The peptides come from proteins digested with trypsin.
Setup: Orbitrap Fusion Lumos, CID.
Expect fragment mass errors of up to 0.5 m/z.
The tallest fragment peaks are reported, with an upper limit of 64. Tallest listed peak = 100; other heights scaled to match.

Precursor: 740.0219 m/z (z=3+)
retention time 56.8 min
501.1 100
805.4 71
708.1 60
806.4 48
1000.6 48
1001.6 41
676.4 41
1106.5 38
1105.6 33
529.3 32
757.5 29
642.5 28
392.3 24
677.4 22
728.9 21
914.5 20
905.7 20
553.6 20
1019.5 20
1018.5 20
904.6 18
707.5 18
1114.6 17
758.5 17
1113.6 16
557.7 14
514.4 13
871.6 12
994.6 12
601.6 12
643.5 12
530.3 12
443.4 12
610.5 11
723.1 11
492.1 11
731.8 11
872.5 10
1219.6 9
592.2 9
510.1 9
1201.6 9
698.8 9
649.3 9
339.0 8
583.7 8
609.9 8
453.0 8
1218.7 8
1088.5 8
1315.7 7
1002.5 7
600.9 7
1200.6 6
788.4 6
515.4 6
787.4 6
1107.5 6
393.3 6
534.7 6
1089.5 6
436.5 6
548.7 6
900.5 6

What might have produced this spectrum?
(tmt)-VNAQDNELSNVEFHC(cam)GR
P(correct): 99%
Could also be: none

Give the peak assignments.
- 339.0: y5^2+
- 392.3: y3
- 393.3: y3 13C
- 436.5: b6^2+
- 443.4: b2
- 453.0: y7^2+
- 501.1: b7^2+ or y8-18^2+
- 510.1: y8^2+
- 514.4: b3
- 529.3: y4
- 530.3: y4 13C
- 553.6: y9^2+
- 557.7: b8^2+
- 609.9: y10^2+
- 642.5: b4
- 643.5: b4 13C
- 676.4: y5
- 677.4: y5 13C
- 707.5: b11^2+
- 731.8: y12^2+
- 757.5: b5
- 758.5: b5 13C
- 787.4: y6-18
- 788.4: y6-17
- 805.4: y6
- 871.6: b6
- 904.6: y7
- 1000.6: b7
- 1018.5: y8
- 1088.5: y9-17
- 1089.5: y9-17 13C
- 1105.6: y9
- 1113.6: b8
- 1201.6: y10-17
- 1218.7: y10

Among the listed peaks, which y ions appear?
y3, y4, y5, y6, y7, y8, y9, y10 and y12.

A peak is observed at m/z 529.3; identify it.
m/z 529.3 corresponds to y4, i.e. the last 4 residues (HCGR), charge 1+.

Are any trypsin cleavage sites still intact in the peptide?
Zero missed sites.